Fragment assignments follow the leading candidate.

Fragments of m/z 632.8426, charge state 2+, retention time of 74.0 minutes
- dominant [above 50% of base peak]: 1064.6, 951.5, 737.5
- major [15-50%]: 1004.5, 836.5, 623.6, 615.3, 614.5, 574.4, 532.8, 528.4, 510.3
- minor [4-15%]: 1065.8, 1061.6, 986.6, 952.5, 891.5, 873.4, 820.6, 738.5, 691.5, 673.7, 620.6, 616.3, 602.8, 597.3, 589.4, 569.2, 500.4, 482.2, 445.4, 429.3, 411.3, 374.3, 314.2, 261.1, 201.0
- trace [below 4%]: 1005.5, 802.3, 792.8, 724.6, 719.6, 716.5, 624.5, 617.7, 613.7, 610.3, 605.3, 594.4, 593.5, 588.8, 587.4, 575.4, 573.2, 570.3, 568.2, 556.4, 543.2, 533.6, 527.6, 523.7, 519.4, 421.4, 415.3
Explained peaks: {"261.1": "y3 +GGK", "374.3": "y4 +L", "445.4": "y5 +A", "574.4": "y6 +E", "737.5": "y7 +Y", "836.5": "y8 +V", "951.5": "y9 +D", "1064.6": "y10 +L", "532.8": "y10^2", "589.4": "y11^2 +I", "201.0": "b2 +SI", "314.2": "b3 +L", "429.3": "b4 +D", "528.4": "b5 +V", "691.5": "b6 +Y", "820.6": "b7 +E", "891.5": "b8 +A", "1004.5": "b9 +L", "1061.6": "b10 +G", "556.4": "y6-H2O", "411.3": "b4-H2O", "510.3": "b5-H2O", "873.4": "b8-H2O", "986.6": "b9-H2O", "500.4": "a5", "575.4": "y6 13C", "738.5": "y7 13C", "952.5": "y9 13C", "1005.5": "b9 13C", "1065.8": "y10 13C"}
Candidates, best first:
#1 SILDVYEALGGK (99%)
Modifications: none
Precursor error: -0.3 ppm
Matched intensity: 75%
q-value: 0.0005
Neutral mass: 1263.671 Da
Order not fixed by the main ion series: G11-K12

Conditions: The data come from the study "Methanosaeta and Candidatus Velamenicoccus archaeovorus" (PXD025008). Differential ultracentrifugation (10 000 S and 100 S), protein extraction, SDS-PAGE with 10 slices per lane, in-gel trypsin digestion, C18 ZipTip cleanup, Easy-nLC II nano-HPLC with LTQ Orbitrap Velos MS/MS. Recorded for this sample: run type: fraction series; organism: Methanosaeta and Candidatus Velamenicoccus archaeovorus (enrichment culture); material: cells; medium: methanogenic medium with limonene as carbon source; fraction: gel slice 02. For digestion, trypsin was used. Spectra were acquired by CID fragmentation; the instrument was LTQ Orbitrap Velos. MS2 resolution: low (0.5 m/z tolerance).